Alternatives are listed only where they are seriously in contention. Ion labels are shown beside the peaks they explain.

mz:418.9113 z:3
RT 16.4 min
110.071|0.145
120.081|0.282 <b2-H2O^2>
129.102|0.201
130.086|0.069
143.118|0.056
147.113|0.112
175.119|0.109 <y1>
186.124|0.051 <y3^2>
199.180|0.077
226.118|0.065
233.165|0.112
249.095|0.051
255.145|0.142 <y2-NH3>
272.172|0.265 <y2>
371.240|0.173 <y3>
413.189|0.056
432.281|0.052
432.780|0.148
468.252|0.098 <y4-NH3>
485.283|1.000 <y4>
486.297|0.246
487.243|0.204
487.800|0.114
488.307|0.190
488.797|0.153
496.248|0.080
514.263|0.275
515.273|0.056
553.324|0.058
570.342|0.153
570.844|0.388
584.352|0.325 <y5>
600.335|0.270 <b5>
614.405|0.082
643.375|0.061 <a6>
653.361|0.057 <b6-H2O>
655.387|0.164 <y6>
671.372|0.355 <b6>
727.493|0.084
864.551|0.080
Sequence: KQTEIAVNVPR, almost certain
Precursor error: +2.3 ppm
Matched intensity: 50%
Bond coverage: 6 of 10
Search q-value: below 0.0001
Observed mass: 1253.712 Da
Residues whose order the peaks leave open: K1-I5

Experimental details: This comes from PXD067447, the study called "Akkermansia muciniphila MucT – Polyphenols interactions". Sample organism: Akkermansia muciniphila ATCC BAA-835. Conditions of this sample: strain: MucT (ATCC BAA-835); material: cells; medium: basal medium; treatment: vehicle control; time: 12 h. Digestion: trypsin. Acquisition: HCD on Orbitrap Exploris 480.